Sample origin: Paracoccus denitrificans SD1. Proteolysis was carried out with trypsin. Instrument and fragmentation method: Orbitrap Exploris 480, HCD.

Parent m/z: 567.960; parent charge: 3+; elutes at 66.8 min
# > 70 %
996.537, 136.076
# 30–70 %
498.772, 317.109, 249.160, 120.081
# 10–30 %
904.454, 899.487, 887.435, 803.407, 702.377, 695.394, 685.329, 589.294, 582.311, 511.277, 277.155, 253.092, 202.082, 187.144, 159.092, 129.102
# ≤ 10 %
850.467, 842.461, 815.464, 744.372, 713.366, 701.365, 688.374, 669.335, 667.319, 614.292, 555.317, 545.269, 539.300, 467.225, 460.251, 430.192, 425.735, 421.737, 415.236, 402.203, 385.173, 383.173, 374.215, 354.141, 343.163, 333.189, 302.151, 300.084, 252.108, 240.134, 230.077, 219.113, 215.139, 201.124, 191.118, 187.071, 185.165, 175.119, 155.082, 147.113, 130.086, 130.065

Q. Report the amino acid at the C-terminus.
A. It is arginine (R).

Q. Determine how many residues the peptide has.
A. A total of 15 residues.

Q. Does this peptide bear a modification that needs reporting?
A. No, nothing to report.

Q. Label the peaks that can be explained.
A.
y1	175.119
y3	374.215
y4	511.277
y5	582.311
y6	695.394
y7	842.461
y7^2+	421.737
y8	899.487
y9	996.537
y9^2+	498.772
y10^2+	555.317
y13^2+	713.366
b2	277.155
a2	249.160
int(PG)	155.082
int(LS)	201.124
int(SN)	202.082
int(ND)	230.077
int(PGF)	302.151
int(SND)	317.109
int(NDL)	343.163
int(LPGF)	415.236
int(LSND)	430.192
Imm-F	120.081
Imm-Y	136.076

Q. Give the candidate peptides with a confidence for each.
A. YLSNDLPGFLAHQAR - 99%
Further peaks fit a co-eluting peptide: DHTLFALTDGHVTFK, charge 3, m/z 567.96; its peaks: y1 147.113, b2 253.092, b3 354.141, b4 467.225, b5 614.292, b6 685.329, y6 688.374, y7 803.407, y8 904.454